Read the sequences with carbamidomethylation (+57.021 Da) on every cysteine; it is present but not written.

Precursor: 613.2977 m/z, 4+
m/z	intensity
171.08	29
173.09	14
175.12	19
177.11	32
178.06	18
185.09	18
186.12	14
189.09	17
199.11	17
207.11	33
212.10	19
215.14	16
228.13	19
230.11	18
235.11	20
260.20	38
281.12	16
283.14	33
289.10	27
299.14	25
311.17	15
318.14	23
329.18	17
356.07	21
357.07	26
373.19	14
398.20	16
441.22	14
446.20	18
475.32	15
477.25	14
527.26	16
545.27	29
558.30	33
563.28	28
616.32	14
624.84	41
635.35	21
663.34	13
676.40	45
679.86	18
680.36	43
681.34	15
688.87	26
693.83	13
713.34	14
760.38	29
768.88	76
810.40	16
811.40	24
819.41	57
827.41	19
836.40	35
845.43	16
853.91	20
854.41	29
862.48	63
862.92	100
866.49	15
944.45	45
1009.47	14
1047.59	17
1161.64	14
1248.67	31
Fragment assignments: {"260.20": "y2", "475.32": "y4", "676.40": "y6", "862.48": "y7", "1047.59": "y9", "1161.64": "y10", "1248.67": "y11", "624.84": "y11²⁺", "688.87": "y12²⁺", "768.88": "y13²⁺", "819.41": "y14²⁺", "862.92": "y15²⁺", "944.45": "y16²⁺", "228.13": "b3", "329.18": "b4", "563.28": "b6", "616.32": "y11-NH3²⁺", "679.86": "y12-H2O²⁺", "680.36": "y12-NH3²⁺", "760.38": "y13-NH3²⁺", "810.40": "y14-H2O²⁺", "853.91": "y15-H2O²⁺", "854.41": "y15-NH3²⁺", "1009.47": "y17-NH3²⁺", "311.17": "b4-H2O", "398.20": "b5-H2O", "545.27": "b6-H2O", "171.08": "internal TS-H2O", "173.09": "internal AT", "186.12": "internal GK", "189.09": "internal TS", "207.11": "internal SF-CO", "212.10": "internal GAT-H2O", "230.11": "internal GAT", "235.11": "internal SF", "289.10": "internal CQ"}
Potential peptides:
#1 VGATSFYSTCQSNGKWSNSKLK, 0.99
Modified residues: only the fixed ones; Monoisotopic mass: 2449.1696 Da; Precursor error: -3.2 ppm; Matched intensity: 66%; Backbone bonds with an ion: 14 of 21; Protein match: Complement C1s subcomponent (C1S, P09871); Location: 332-353; Neutral mass: 2449.162 Da

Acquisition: Sample origin: Homo sapiens. Conditions of this sample: strain: primary adipose-derived stem cells; medium: StemPro E8 serum- and albumin-free medium; time: 24 h preconditioning; method: nanoUPLC C18 reversed phase, Q Exactive Plus, positive mode, label-free. The digestion used trypsin. Method used for fragmentation: HCD.